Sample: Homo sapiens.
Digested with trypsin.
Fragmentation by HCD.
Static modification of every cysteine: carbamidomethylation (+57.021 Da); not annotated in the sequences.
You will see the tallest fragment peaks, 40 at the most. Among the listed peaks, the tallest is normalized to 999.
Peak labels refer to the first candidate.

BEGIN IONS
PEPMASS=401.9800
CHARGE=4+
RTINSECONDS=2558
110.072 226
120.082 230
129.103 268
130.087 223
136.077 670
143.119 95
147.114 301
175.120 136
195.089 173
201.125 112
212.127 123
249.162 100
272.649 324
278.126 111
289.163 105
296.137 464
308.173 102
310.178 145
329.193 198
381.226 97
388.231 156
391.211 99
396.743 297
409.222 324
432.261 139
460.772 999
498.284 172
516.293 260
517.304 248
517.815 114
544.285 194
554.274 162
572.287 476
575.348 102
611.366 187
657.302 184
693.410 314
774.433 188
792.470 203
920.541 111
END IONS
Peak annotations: Imm-H (110.07); y1-H2O+ (129.10); y1-NH3+ (130.09); Imm-Y (136.08); y1+ (147.11); int GH (195.09); b3-H2O+ (278.13); b3+ (296.14); int GHI (308.17); y2+ (310.18); a4+ (381.23); y6-NH3++ (388.23); b4-H2O+ (391.21); y6++ (396.74); b4+ (409.22); y7++ (432.26); y8++ (460.77); b5-H2O+ (554.27); b5+ (572.29); y5+ (693.41); y6+ (792.47); y8+ (920.54)
Sequences that fit:
- TGHIYLGAVNRIYK: 0.99
Calculated monoisotopic mass: 1603.8835 Da
Error: +4.6 ppm
Share of listed intensity explained: 66%
Species: Homo sapiens
Precursor neutral mass: 1603.891 Da
Residues whose order the peaks leave open: T1-H3, N10-I12